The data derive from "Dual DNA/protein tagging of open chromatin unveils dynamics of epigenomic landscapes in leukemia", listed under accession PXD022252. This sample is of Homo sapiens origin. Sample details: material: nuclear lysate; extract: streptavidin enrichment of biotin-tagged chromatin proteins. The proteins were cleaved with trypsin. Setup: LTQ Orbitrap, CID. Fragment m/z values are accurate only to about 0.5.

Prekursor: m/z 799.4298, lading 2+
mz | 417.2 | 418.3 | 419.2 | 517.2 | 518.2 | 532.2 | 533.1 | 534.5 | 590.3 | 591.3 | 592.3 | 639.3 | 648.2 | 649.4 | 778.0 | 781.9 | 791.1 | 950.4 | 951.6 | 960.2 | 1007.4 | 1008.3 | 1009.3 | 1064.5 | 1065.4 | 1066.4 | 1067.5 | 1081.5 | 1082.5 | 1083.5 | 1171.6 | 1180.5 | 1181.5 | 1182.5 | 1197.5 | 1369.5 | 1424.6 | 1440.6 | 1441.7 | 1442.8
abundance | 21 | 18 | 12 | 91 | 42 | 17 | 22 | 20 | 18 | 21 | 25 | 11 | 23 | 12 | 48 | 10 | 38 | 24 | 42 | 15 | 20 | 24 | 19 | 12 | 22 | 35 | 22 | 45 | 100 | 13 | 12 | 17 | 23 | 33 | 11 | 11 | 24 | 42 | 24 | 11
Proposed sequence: (tmt)-TADMPLTPNPVGR
Reliability: 90%
Other possibilities: -
Modified residues: a TMT 6/10/11-plex tag on the N-terminus
Chemical formula: C66[13C]4H117N18[15N]O21S
Intensity explained: 25%
Bond coverage: 3 of 12
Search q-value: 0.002
From protein: Kinesin-like protein KIF14 (KIF14, Q15058)
Residues: 75-87
Observed mass: 1596.845 Da
Assigned peaks: 517.2 is b3, 518.2 is b3 isotope, 639.3 is y6, 648.2 is b4, 649.4 is b4 isotope, 950.4 is y9, 1064.5 is y10-17, 1081.5 is y10